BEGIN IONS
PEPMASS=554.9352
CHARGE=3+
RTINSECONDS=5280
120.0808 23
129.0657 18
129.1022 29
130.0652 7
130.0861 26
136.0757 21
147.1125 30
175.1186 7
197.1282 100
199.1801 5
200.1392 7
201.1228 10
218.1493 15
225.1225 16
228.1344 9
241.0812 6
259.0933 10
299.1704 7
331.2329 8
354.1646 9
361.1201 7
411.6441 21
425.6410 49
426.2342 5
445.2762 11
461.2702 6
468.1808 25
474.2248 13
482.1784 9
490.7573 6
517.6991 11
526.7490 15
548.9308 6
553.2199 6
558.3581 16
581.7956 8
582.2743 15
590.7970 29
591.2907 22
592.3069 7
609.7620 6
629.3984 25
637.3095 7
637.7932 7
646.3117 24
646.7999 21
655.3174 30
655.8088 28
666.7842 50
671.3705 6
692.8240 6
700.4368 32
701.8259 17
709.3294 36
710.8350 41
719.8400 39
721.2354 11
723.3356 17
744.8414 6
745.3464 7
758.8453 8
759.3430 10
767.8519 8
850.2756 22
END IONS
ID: EEDSVWRC[Carbamidomethyl]RNIAK, probability 90%
Matched intensity: 22% | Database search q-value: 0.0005 | Precursor neutral mass: 1661.784 Da | Order not shown by the fragments: D3-R9
Ion assignments:
ion	m/z
y1-H2O	129.1022
y1-NH3	130.0861
y1	147.1125
y2-H2O	200.1392
y2-NH3	201.1228
y2	218.1493
b2-H2O	241.0812
b2	259.0933
y3	331.2329
y4	445.2762
precursor-H2O^3+	548.9308
b9^2+	609.7620
b10^2+	666.7842
b11^2+	723.3356
b12^2+	758.8453
b12^2+ 13C	759.3430

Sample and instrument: The origin of the sample is Nasonia vitripennis. The digest was prepared with trypsin. The mass spectrometer was Q Exactive HF.